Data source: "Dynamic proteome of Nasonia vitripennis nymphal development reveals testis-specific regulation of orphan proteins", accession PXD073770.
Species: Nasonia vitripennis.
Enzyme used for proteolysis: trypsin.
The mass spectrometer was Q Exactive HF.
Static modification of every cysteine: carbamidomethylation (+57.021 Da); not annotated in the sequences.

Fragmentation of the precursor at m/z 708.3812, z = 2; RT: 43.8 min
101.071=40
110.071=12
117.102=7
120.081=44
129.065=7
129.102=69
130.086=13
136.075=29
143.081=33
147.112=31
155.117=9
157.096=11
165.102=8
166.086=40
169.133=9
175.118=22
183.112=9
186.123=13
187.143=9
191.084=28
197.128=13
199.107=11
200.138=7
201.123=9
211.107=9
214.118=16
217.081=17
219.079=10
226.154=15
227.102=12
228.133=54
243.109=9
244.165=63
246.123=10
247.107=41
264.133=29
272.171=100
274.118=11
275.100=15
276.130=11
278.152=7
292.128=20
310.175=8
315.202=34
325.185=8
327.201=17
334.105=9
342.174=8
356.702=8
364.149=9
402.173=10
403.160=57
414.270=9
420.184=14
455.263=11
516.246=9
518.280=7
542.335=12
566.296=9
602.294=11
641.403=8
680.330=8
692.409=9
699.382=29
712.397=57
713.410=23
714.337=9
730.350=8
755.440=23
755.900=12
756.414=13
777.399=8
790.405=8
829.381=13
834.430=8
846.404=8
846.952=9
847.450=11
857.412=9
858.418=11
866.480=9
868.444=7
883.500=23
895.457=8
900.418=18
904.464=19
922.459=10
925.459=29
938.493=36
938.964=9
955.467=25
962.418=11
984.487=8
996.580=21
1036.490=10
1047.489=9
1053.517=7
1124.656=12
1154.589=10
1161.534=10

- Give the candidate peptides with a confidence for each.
  QYQLQNVQVAPK
Certainty: good
Other candidates: none

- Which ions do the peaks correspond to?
  129.102 y1-H2O, 244.165 y2, 403.160 b3-NH3, 101.071 a1, 315.202 y3, 147.112 y1, 264.133 a2, 136.075 Y immonium, 699.382 parent-H2O++, 883.500 y8, 755.440 y7, 996.580 y9, 292.128 b2, 327.201 int VQV, 275.100 b2-NH3, 226.154 y2-H2O, 420.184 b3, 130.086 y1-NH3, 542.335 y5, 455.263 int LQNV, 274.118 b2-H2O, 1154.589 b10-H2O, 402.173 b3-H2O, 866.480 y8-NH3, 414.270 y4, 857.412 b7-NH3, 516.246 b4-NH3, 342.174 int QNV, 984.487 b8-H2O, 641.403 y6

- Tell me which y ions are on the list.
  y1, y2, y3, y4, y5, y6, y7, y8 and y9.

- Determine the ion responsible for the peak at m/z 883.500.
  That's y8 at m/z 883.500, in other words the last 8 residues (QNVQVAPK), charge 1+.

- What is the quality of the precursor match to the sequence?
  Theoretical m/z 708.3857; mass error -6.4 ppm.